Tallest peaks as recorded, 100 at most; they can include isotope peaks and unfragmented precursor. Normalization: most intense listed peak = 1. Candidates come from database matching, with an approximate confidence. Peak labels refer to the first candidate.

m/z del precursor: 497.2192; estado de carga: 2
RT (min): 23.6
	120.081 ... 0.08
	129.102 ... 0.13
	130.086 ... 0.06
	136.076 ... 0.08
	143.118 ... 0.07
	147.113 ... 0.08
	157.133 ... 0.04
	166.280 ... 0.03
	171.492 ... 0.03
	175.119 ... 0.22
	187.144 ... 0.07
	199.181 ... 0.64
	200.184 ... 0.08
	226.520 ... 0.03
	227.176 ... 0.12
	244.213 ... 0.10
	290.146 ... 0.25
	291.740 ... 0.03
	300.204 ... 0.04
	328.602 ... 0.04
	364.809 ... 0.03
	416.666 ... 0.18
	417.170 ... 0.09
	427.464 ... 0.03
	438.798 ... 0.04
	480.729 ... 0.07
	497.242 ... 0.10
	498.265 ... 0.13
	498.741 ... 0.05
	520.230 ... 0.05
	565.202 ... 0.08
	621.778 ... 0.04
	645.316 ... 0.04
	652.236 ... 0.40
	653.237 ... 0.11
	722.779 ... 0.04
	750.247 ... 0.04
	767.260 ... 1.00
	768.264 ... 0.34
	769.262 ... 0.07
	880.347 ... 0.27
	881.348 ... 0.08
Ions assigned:
  175.119 y1
  290.146 y2
  565.202 y4
  652.236 y5
  767.260 y6
  880.347 y7
  227.176 b2
  199.181 a2
  200.184 a2 M+1
  653.237 y5 M+1
  768.264 y6 M+1
  769.262 y6 M+2
  881.348 y7 M+1
Possible sequences:
1) IIDSC(+57.02)DDR	0.99
Mods: carbamidomethylation on C5
Molecular formula: C38H64N12O17S
Theoretical neutral mass: 992.4233 Da
Precursor error: +0.5 ppm
Explained intensity: 67%
Backbone bonds with an ion: 6 of 7
Observed mass: 992.424 Da
Order not shown by the fragments: C5-D6

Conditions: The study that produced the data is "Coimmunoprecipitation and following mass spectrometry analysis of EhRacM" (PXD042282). Sampled organism(s): Entamoeba histolytica HM-1:IMSS. The sample: strain: HM-1:IMSS; material: trophozoites; genotype: empty vector (pEhEx-HA mock); treatment: DSP crosslinking; medium: BIS medium; extract: anti-HA co-immunoprecipitation eluate. Enzyme: trypsin. Acquisition was done on Orbitrap Fusion Lumos.